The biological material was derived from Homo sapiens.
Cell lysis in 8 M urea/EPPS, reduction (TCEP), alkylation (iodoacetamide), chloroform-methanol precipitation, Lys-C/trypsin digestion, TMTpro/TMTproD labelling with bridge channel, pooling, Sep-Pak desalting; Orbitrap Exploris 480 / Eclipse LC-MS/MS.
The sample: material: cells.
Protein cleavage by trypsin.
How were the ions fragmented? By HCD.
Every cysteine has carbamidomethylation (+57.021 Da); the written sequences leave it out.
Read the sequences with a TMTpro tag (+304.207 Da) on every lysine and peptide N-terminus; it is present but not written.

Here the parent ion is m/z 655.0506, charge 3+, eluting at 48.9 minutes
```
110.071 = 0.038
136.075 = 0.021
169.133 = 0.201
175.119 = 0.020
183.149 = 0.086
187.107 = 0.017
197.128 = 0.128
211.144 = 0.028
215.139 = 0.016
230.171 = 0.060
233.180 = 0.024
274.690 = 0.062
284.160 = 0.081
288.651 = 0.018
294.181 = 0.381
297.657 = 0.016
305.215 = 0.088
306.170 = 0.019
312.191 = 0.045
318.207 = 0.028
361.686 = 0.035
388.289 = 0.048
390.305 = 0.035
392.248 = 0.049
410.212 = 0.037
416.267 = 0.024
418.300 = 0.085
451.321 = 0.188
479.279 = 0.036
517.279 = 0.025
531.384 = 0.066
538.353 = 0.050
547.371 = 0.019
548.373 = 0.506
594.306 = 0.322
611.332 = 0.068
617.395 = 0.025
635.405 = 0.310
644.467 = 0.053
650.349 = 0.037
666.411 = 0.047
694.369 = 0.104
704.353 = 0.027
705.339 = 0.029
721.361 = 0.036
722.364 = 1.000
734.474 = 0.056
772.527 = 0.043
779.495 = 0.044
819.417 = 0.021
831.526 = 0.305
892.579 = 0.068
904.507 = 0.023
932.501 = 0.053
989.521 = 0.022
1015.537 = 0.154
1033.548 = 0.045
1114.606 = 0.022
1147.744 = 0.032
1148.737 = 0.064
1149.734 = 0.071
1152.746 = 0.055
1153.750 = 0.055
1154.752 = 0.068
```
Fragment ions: 169.133 -> internal VP-CO, 183.149 -> internal PL-CO, 187.107 -> internal VS, 197.128 -> internal VP, 211.144 -> internal PL, 215.139 -> internal LT, 274.690 -> y2^2, 284.160 -> internal PVS, 294.181 -> internal PLT-H2O, 305.215 -> intact tag, 312.191 -> internal PLT, 318.207 -> y3^2, 392.248 -> b1, 416.267 -> y5^2, 451.321 -> y1, 479.279 -> b2, 548.373 -> y2, 594.306 -> b3, 617.395 -> y3-H2O, 635.405 -> y3, 694.369 -> a4, 704.353 -> b4-H2O, 705.339 -> b4-NH3, 722.364 -> b4, 734.474 -> y4, 819.417 -> b5, 831.526 -> y5, 904.507 -> a6, 932.501 -> b6, 1015.537 -> b7-H2O, 1033.548 -> b7, 1114.606 -> b8-H2O
Possible sequences:
#1 SSDQPLTVPVSPK, 99%
Modified residues: only the fixed ones
Elemental formula: C75[13C]14H149N17[15N]4O27
Share of listed intensity explained: 76%
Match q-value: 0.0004
From protein: Targeting protein for Xklp2 (TPX2, Q9ULW0)
Protein positions: 728-740
Protein's organism: Homo sapiens